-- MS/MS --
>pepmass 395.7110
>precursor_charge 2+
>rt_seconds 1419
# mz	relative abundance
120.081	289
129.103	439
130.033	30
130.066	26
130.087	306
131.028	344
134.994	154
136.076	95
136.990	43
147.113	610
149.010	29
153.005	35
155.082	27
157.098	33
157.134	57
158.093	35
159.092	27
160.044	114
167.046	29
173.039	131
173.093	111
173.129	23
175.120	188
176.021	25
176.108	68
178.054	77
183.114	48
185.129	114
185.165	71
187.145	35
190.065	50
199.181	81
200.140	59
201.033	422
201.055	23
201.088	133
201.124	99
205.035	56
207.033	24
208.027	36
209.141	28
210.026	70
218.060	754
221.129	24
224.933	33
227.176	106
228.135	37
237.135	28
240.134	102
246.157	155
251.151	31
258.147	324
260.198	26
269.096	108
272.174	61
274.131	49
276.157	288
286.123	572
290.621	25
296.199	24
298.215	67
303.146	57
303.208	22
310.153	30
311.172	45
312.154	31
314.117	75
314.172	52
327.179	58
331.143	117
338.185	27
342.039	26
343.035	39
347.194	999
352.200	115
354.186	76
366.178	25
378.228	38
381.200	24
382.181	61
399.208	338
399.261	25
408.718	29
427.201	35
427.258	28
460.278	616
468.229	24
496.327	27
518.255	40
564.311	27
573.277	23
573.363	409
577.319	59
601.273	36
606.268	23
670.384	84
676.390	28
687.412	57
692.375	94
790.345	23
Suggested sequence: CNLLAEK
Match probability: 99%
Formula: C33H59N9O11S
Precursor mass error: +2.5 ppm
Bonds covered: 6 of 6
Fragment annotation:
- y3, 347.194
- b2, 218.060
- y4, 460.278
- y1, 147.113
- y1-H2O, 129.103
- b2-NH3, 201.033
- y5, 573.363
- y2-H2O, 258.147
- y1-NH3, 130.087
- y2, 276.157
- int. AE, 201.088
- b3, 331.143
- int. LA, 185.129
- int. AE-CO, 173.093
- int. LL, 227.176
- y6-NH3, 670.384
- int. LL-CO, 199.181
- b3-NH3, 314.117
- int. LLA, 298.215
- int. NL-CO, 200.140
- y6, 687.412
- int. LA-CO, 157.134
- a3, 303.146
- int. LAE, 314.172
- a2, 190.065
- int. NL, 228.135
- b4-NH3, 427.201
- int. LLAE, 427.258

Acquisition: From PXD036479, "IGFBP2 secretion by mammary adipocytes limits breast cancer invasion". The analysed material came from Homo sapiens. Sample conditions: material: conditioned medium; extract: GFP-trap immunoprecipitation after DTBP cross-linking. Digested with trypsin. Recorded with HCD fragmentation (instrument: Q Exactive HF).